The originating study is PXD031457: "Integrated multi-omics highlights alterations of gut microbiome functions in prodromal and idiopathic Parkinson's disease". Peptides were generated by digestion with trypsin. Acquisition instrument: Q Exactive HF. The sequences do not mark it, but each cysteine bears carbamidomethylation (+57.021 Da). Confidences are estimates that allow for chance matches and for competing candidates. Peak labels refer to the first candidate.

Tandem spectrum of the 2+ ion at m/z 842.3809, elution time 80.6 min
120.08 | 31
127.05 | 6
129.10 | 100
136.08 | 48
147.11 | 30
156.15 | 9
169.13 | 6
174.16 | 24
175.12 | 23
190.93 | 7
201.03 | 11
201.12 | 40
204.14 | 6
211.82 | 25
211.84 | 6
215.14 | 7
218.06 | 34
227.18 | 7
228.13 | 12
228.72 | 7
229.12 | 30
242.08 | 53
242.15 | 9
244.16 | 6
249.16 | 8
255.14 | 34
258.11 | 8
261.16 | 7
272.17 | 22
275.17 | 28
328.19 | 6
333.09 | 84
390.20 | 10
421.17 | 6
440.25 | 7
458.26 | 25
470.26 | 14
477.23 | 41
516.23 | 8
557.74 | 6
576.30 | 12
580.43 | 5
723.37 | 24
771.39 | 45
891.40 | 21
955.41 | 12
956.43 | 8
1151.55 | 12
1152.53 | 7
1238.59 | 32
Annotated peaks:
- y1, 147.11
- y3, 275.17
- y4, 390.20
- y5, 477.23
- y6, 576.30
- y7, 723.37
- y11, 1151.55
- y12, 1238.59
- b2, 218.06
- b3, 333.09
- y1-H2O, 129.10
- y2-NH3, 201.12
- imm F, 120.08
Leading candidate: GCDISADEIFVSDGAK - 0.99
Molecular formula: C70H110N18O28S
Matched intensity: 46%
Precursor neutral mass: 1682.747 Da
Order taken from the database: G1-C2, A6-I9, G14-A15